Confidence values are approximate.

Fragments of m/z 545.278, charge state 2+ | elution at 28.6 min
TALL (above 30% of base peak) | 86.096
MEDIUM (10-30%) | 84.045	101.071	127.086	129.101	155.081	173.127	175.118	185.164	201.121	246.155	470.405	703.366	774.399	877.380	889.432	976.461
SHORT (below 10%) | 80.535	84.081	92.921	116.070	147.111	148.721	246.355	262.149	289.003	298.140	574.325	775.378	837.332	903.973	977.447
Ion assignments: {"175.118": "y(1) +R", "262.149": "y(2) +S", "574.325": "y(5) +QAL", "703.366": "y(6) +E", "774.399": "y(7) +A", "889.432": "y(8) +D", "976.461": "y(9) +S", "201.121": "b(2) +LS", "298.140": "b(3)-H2O", "173.127": "a(2)", "84.045": "imm(E-H2O)", "86.096": "imm(L/I)", "101.071": "imm(Q)"}
Assignment: LSDAEQALSR (confidence 99%)
Modifications: none
Theoretical neutral mass: 1088.5462 Da
Matched intensity: 56%
Neutral mass: 1088.541 Da
Order taken from the database: Q6-L8

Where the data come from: Origin (species): Nitrospira moscoviensis. Sample conditions: run type: fraction series; strain: M-1; genome: NZ_CP011801.1; material: cells; medium: NOB mineral salts medium with nitrite; setting: membrane bioreactor, steady state; extract: soluble protein fraction, high pH reversed-phase fractionated; fraction: high pH fraction 1. The sample was digested using trypsin. The peptides were measured on Q Exactive.